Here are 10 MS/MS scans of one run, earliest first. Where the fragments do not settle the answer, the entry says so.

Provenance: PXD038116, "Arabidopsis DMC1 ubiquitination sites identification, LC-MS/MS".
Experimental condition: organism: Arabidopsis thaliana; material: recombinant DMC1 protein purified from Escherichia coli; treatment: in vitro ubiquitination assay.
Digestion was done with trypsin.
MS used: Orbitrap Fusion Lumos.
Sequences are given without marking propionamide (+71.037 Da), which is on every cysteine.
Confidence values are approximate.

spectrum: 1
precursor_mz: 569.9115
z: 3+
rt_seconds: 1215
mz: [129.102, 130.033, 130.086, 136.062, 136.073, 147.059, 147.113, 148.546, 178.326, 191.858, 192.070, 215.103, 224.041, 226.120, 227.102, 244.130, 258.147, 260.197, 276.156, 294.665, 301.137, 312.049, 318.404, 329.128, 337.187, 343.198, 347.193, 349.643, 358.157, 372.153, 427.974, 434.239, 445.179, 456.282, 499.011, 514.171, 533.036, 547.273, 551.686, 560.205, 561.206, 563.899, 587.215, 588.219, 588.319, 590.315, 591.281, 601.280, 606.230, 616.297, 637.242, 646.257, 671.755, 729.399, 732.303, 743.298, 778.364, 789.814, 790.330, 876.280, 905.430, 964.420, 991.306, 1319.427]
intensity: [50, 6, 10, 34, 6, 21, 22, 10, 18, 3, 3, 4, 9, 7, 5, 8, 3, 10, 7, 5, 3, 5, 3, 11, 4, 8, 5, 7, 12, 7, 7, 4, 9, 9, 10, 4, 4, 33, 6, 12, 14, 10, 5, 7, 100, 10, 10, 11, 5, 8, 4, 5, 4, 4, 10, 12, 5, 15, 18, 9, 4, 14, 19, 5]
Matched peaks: y1 +K at 147.113; y2 +L at 260.197; y3 +C at 434.239; y5 +PG at 588.319; y5++ at 294.665; y8 +CSD at 964.420; y12++ at 732.303; y13++ +D at 789.814; b2 +KD at 244.130; b6 at 743.298; b6++ at 372.153; b9++ +CSD at 560.205; b11++ +PG at 637.242; y1-H2O at 129.102; y1-NH3 at 130.086; b2-H2O at 226.120; b2-NH3 at 227.102; p-NH3+++ at 563.899; int(PGC) at 329.128; int(HCSD) at 514.171
Putative peptide: KDGCMHCSDPGCLK as its M+1 isotope
Assignment confidence: almost certain, 99%
Observed mass: 1706.713 Da (M+1 peak)

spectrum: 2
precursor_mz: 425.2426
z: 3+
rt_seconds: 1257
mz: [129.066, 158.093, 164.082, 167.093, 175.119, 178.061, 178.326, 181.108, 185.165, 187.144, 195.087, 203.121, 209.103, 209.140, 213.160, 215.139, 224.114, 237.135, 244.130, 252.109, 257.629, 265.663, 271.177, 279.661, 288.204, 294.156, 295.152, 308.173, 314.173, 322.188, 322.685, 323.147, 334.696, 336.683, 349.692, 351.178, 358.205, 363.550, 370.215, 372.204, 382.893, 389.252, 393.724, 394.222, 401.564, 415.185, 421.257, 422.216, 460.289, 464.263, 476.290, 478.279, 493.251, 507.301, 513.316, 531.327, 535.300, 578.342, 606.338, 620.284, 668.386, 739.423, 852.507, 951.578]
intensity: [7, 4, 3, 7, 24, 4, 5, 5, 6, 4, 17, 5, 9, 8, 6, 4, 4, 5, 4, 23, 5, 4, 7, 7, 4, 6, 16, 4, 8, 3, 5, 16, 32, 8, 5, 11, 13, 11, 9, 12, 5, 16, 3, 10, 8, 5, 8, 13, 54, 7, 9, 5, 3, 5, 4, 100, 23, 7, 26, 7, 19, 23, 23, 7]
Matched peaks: y1 +R at 175.119; y2 +I at 288.204; y3 +T at 389.252; y4 +A at 460.289; y5 +A at 531.327; y6 +H at 668.386; y6++ at 334.696; y7 +A at 739.423; y7++ at 370.215; y8 +L at 852.507; y9 +V at 951.578; y9++ at 476.290; y10+++ +H at 363.550; y12+++ +GG at 401.564; b2 +AG at 129.066; b4 +GH at 323.147; b5 +V at 422.216; b6 +L at 535.300; b7 +A at 606.338; b8++ +H at 372.204; y2-NH3 at 271.177; y5-H2O at 513.316; a3 at 158.093; a4 at 295.152; a5 at 394.222; a7 at 578.342; int(GH-CO) at 167.093; int(AH-CO) at 181.108; int(VL-CO) at 185.165; int(TI-CO) at 187.144; int(GH) at 195.087; int(AH) at 209.103; int(HV-CO) at 209.140; int(VL) at 213.160; int(TI) at 215.139; int(HV) at 237.135; int(AAT) at 244.130; int(GGH) at 252.109; int(GHV) at 294.156; int(LAH) at 322.188; int(GGHV) at 351.178; int(HVLA) at 421.257
Putative peptide: AGGHVLAHAATIR
Assignment confidence: almost certain, 99%
Precursor mass error: +0.7 ppm
Observed mass: 1272.706 Da

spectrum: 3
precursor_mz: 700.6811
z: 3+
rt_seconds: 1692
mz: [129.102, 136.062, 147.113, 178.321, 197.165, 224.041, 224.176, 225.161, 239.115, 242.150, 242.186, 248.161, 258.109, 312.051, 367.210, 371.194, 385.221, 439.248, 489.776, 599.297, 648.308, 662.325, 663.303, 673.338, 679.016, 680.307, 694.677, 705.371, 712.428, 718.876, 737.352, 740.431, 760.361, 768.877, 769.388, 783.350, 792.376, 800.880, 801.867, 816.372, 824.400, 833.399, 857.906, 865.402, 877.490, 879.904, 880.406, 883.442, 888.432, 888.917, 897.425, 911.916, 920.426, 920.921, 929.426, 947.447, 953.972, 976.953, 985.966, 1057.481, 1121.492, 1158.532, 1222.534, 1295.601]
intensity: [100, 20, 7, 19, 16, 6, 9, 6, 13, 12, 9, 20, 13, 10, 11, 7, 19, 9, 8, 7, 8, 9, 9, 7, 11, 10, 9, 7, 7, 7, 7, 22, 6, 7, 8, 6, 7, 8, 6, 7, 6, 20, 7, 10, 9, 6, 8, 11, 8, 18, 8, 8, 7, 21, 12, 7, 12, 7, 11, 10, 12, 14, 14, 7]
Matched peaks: y1 +K at 147.113; y2 +T at 248.161; y3 +H at 385.221; y5 +MM(+15.99) at 663.303; y7 +GL at 833.399; y8 +N at 947.447; y9 +C at 1121.492; y10 +T at 1222.534; y11++ +H at 680.307; y14++ +AGI at 800.880; y15++ +E at 865.402; y16++ +Q at 929.426; y17++ +L at 985.966; b2 +KL at 242.186; b7 at 740.431; b8 +H at 877.490; b8++ at 439.248; b9++ +T at 489.776; b12++ +CNG at 662.325; b13++ +L at 718.876; b15++ +MM(+15.99) at 857.906; b17++ +HT at 976.953; y1-H2O at 129.102; y3-H2O at 367.210; y5-CH4SO at 599.297; y7-NH3 at 816.372; y8-CH4SO at 883.442; y11-CH4SO at 1295.601; y11-CH4SO++ at 648.308; y14-CH4SO++ at 768.877; y16-CH4SO++ at 897.425; y16-H2O++ at 920.426; y16-NH3++ at 920.921; y17-CH4SO++ at 953.972; b2-H2O at 224.176; b2-NH3 at 225.161; p-CH4SO+++ at 679.016; p-NH3+++ at 694.677; int(HT) at 239.115; int(LQ) at 242.150; int(QE) at 258.109; int(LQE) at 371.194
Putative peptide: KLQEAGIHTCNGLMM(+15.99)HTK as its M+1 isotope
Assignment confidence: about even, 50%
Also possible: KLQEAGIHTCNGLM(+15.99)MHTK as its M+1 isotope (about even, 45%)
The site of the modification is ambiguous.
Observed mass: 2099.021 Da (M+1 peak)

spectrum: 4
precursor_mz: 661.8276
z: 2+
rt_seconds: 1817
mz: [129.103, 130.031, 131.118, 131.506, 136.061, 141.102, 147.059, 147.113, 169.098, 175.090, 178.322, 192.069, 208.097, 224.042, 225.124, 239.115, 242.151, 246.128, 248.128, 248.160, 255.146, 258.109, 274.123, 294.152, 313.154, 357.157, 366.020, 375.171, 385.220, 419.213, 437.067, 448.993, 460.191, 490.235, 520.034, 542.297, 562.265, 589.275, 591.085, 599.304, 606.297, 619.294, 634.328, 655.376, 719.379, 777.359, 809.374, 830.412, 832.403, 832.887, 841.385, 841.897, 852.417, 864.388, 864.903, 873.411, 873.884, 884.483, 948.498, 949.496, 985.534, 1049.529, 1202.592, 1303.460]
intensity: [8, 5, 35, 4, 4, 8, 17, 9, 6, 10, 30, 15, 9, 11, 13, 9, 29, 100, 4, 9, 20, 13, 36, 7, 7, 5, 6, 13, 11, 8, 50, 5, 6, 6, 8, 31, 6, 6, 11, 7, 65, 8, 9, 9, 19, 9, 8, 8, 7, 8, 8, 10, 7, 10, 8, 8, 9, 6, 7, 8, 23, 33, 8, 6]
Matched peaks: y1 +K at 147.113; y2 +M(+15.99) at 294.152; y5 +PTN at 606.297; y6 +L at 719.379; y8 +TQ at 948.498; y9 +T at 1049.529; b2 +CV at 274.123; b3 +T at 375.171; y1-H2O at 129.103; y5-CH4SO at 542.297; y5-NH3 at 589.275; y6-CH4SO at 655.376; y7-NH3 at 830.412; y8-CH4SO at 884.483; y9-CH4SO at 985.534; b3-H2O at 357.157; a1 at 147.059; a2 at 246.128; int(PTN) at 313.154; int(PTNM(+15.99)) at 460.191; y8 iso1 at 949.496
Putative peptide: CVTTQLPTNM(+15.99)K
Assignment confidence: almost certain, 99%
Precursor mass error: +2.7 ppm
Observed mass: 1321.641 Da

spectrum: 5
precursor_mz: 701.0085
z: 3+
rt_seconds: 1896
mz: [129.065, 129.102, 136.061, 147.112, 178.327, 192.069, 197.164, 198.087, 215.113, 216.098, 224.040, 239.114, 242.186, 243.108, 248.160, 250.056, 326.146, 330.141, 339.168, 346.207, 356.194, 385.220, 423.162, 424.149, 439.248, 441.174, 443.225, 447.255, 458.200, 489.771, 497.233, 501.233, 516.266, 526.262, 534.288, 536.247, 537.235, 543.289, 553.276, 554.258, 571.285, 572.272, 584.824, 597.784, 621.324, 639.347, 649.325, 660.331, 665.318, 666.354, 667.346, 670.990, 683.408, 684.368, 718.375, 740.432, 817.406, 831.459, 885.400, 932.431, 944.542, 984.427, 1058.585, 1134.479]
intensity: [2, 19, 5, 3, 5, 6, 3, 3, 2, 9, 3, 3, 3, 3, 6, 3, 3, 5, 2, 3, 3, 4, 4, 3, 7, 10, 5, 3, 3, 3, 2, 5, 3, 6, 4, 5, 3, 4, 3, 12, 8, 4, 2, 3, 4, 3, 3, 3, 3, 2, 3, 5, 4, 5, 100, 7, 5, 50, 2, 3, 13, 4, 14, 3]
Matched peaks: y1 +K at 147.112; y2 +T at 248.160; y3 +H at 385.220; y4 +M at 516.266; b2 +KL at 242.186; b7 at 740.432; b8++ +H at 439.248; b9++ +T at 489.771; y1-H2O at 129.102
Putative peptide: KLQEAGIHTCN(+0.98)GLM(+15.99)MHTK as its M+1 isotope
Assignment confidence: more likely than not, 80%
Observed mass: 2100.004 Da (M+1 peak)

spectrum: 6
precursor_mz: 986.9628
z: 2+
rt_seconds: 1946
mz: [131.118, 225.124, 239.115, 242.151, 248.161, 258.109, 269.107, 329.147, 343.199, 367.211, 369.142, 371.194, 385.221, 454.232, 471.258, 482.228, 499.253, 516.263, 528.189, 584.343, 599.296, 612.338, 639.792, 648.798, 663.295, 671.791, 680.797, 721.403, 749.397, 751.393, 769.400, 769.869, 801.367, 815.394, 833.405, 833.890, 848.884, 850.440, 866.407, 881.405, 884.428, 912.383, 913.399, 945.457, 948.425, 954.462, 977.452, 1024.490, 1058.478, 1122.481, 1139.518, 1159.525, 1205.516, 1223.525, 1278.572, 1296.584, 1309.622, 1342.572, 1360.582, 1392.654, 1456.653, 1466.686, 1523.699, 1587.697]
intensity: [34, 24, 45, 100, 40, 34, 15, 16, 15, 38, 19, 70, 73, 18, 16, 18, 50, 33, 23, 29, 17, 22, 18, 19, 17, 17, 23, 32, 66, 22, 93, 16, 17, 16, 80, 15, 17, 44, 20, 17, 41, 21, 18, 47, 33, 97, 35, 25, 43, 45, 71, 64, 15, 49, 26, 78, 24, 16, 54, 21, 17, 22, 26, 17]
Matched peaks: y2 +TK at 248.161; y3 +H at 385.221; y4 +M at 516.263; y5 +M(+15.99) at 663.295; y7 +GL at 833.405; y8 +N(+0.98) at 948.425; y9 +C at 1122.481; y10 +T at 1223.525; y11 +H at 1360.582; y11++ at 680.797; y14++ +AGI at 801.367; b2 +LQ at 242.151; b3 +E at 371.194; b5 +AG at 499.253; b6 +I at 612.338; b7 +H at 749.397; b8 +T at 850.440; b9 +C at 1024.490; b10 +N(+0.98) at 1139.518; b12 +GL at 1309.622; b13 +M(+15.99) at 1456.653; b14 +M at 1587.697; b16++ +HT at 913.399; y3-H2O at 367.211; y5-CH4SO at 599.296; y7-CH4SO at 769.400; y7-H2O at 815.394; y8-CH4SO at 884.428; y9-CH4SO at 1058.478; y10-CH4SO at 1159.525; y10-H2O at 1205.516; y11-CH4SO at 1296.584; y11-H2O at 1342.572; y11-CH4SO++ at 648.798; y11-H2O++ at 671.791; y13-CH4SO at 1466.686; b2-NH3 at 225.124; b5-NH3 at 482.228; b13-CH4SO at 1392.654; b14-CH4SO at 1523.699; a3 at 343.199; a5 at 471.258; a6 at 584.343; a7 at 721.403; p-CH4SO++ at 954.462; p-H2O++ at 977.452; int(HT) at 239.115; int(QE) at 258.109; int(MH) at 269.107; int(QEA) at 329.147; int(HTCN(+0.98)) at 528.189
Putative peptide: LQEAGIHTCN(+0.98)GLM(+15.99)MHTK as its M+1 isotope
Assignment confidence: highly likely, 90%
Observed mass: 1971.911 Da (M+1 peak)

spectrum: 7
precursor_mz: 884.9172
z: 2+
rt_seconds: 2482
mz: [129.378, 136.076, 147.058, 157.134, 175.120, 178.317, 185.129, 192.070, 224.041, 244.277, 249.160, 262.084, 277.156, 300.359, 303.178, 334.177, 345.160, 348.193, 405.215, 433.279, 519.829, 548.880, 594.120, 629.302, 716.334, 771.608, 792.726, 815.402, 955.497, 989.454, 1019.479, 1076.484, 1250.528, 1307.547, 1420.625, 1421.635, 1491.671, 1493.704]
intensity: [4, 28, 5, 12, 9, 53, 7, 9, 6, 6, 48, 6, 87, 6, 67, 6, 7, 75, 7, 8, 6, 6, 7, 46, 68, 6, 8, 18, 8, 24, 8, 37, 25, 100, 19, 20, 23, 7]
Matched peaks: y1 +R at 175.120; y2 +Q at 303.178; y5 +PND at 629.302; y6 +S at 716.334; y7 +V at 815.402; y8 +C at 989.454; y9 +S at 1076.484; y10 +C at 1250.528; y11 +G at 1307.547; y12 +I at 1420.625; y13 +A at 1491.671; b2 +YL at 277.156; b3 +A at 348.193; a2 at 249.160; int(LA-CO) at 157.134; int(LA) at 185.129; int(CS) at 262.084; int(IGC) at 345.160; imm Y at 136.076; y12 iso1 at 1421.635
Putative peptide: YLAIGCSCVSPNDQR as its M+1 isotope
Assignment confidence: almost certain, 99%
Observed mass: 1767.820 Da (M+1 peak)

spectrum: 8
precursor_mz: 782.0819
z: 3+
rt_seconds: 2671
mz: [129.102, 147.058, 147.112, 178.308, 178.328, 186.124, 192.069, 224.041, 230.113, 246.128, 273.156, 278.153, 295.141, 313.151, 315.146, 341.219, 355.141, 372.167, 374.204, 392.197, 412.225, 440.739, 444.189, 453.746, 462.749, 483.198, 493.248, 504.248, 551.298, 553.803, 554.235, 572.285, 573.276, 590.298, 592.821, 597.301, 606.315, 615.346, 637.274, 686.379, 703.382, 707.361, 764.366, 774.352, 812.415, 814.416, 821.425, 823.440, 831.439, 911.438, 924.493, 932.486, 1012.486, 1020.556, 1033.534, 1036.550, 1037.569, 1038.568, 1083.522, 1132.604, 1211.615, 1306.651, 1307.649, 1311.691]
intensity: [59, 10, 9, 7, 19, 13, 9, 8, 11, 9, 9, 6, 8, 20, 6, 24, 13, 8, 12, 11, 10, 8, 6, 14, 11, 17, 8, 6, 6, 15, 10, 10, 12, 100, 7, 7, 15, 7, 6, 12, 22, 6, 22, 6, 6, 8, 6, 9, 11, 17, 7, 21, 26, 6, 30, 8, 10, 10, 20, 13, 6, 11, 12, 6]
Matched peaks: y1 +K at 147.112; y2 +M at 278.153; y3 +N at 392.197; y4 +T at 493.248; y5 +P at 590.298; y6 +L at 703.382; y7 +Q at 831.439; y8 +T at 932.486; y9 +T at 1033.534; y10 +V at 1132.604; y11 +C at 1306.651; b3 +SGK at 273.156; b4 +T at 374.204; b6 +QL at 615.346; b7 +A at 686.379; b8 +H at 823.440; b8++ at 412.225; b9 +T at 924.493; b9++ at 462.749; b10 +L at 1037.569; b11 +C at 1211.615; b11++ at 606.315; y1-H2O at 129.102; y5-H2O at 572.285; y5-NH3 at 573.276; y7-NH3 at 814.416; b9-H2O++ at 453.746; b10-NH3 at 1020.556; b15-NH3++ at 812.415; int(GK) at 186.124; int(TQ) at 230.113; int(PTN-H2O) at 295.141; int(PTN) at 313.151; int(PTNM) at 444.189; b10 iso1 at 1038.568; y11 iso1 at 1307.649
Putative peptide: SGKTQLAHTLCVTTQLPTNMK as its M+1 isotope
Assignment confidence: almost certain, 99%
Observed mass: 2343.224 Da (M+1 peak)

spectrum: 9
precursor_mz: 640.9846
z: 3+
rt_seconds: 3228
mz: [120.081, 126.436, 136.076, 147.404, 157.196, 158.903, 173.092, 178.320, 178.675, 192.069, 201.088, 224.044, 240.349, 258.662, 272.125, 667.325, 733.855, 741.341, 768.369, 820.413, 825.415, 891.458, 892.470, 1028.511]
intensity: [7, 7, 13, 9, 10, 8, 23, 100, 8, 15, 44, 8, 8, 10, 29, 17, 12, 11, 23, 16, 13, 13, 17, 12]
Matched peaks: y7 at 820.413; y8 +A at 891.458; y9 +H at 1028.511; y12++ +GFT at 667.325; y14++ +AM at 768.369; b2 +AE at 201.088; b3 +A at 272.125; b15-H2O++ at 741.341; a2 at 173.092; imm F at 120.081
Putative peptide: AEALAMGFTHAACGPFVR as its M+1 isotope
Assignment confidence: highly likely, 90%
Observed mass: 1919.932 Da (M+1 peak)

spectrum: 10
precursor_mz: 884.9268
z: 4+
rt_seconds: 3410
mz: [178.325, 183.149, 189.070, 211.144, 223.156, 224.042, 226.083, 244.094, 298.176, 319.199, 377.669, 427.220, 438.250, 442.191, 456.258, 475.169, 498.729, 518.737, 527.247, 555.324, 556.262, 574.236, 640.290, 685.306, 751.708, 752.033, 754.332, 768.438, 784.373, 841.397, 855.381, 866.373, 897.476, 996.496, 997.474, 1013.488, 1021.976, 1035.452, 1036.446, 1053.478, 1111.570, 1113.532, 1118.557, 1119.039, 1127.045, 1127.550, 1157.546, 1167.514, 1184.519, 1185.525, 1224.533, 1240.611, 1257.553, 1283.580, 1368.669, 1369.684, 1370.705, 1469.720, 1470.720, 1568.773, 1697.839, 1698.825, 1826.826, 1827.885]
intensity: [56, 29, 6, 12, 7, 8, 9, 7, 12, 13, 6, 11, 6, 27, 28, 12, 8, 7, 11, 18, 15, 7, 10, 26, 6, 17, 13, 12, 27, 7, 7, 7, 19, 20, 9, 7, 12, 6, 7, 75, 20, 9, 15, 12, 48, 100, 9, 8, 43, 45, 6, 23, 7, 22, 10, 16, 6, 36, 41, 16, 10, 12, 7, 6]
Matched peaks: y3 +TAK at 319.199; y4 +H at 456.258; y5 +V at 555.324; y7 +NV at 768.438; y8 +E at 897.476; y10 +DV at 1111.570; y11 +E at 1240.611; y12 +Q at 1368.669; y13 +T at 1469.720; y14 +V at 1568.773; y15 +E at 1697.839; y18++ +SEE at 1021.976; y20++ +PI at 1127.045; y20+++ at 751.708; b5 at 640.290; b6 +N at 754.332; b6++ at 377.669; b7++ +E at 442.191; b8++ +I at 498.729; b9 +G at 1053.478; b9++ at 527.247; b10 +M at 1184.519; b11 +V at 1283.580; y4-H2O at 438.250; y20-NH3++ at 1118.557; b9-H2O at 1035.452; b9-NH3 at 1036.446; b9-NH3++ at 518.737; b10-NH3 at 1167.514; a2 at 223.156; int(PI-CO) at 183.149; int(GM) at 189.070; int(PI) at 211.144; int(NE-H2O) at 226.083; int(NE) at 244.094; int(PIS) at 298.176; int(PISE) at 427.220; int(SEEE) at 475.169; int(PISEE) at 556.262; int(PISEEE) at 685.306; y20++ iso1 at 1127.550; b10 iso1 at 1185.525; y13 iso1 at 1470.720
Putative peptide: HISCQNEIGMVPISEEEVTQEDVENVVHTAK as its M+1 isotope
Assignment confidence: almost certain, 99%
Observed mass: 3535.678 Da (M+1 peak)